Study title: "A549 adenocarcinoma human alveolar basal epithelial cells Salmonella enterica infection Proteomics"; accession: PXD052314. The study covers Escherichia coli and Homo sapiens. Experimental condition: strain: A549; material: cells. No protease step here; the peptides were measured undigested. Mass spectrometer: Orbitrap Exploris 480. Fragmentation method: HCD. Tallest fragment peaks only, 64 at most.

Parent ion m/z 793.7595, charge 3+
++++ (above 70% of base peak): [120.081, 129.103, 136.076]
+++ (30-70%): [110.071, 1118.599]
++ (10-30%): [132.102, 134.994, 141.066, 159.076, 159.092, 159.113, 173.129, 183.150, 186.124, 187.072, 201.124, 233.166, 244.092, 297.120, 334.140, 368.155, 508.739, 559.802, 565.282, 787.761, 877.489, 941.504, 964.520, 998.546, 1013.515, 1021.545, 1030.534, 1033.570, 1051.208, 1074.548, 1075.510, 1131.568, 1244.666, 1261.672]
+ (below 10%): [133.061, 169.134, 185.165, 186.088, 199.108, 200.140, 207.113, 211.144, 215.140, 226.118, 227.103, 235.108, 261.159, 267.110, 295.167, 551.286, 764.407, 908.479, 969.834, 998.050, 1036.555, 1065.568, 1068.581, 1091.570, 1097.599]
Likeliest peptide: QGQALFFREALPGSGQARFSVL
Confidence: 90%
Modifications: none
Chemical formula: C108H167N31O30
Calculated mass: 2378.2495 Da
Bonds covered: 9 of 21
Source protein: Putative protein-lysine deacylase ABHD14B (ABHD14B, Q96IU4)
Ion assignments: 120.081 F immonium, 1118.599 y11, 559.802 y11^2+, 787.761 parent-H2O^3+, 941.504 y17^2+, 1033.570 y19^2+, 1021.545 y10, 998.546 y18^2+ 13C, 132.102 y1, 964.520 y9, 1261.672 b11, 877.489 y8, 1131.568 b10-NH3, 297.120 b3-NH3, 368.155 b4-NH3, 551.286 y11-NH3^2+, 1097.599 y20^2+, 186.088 b2, 998.050 y18^2+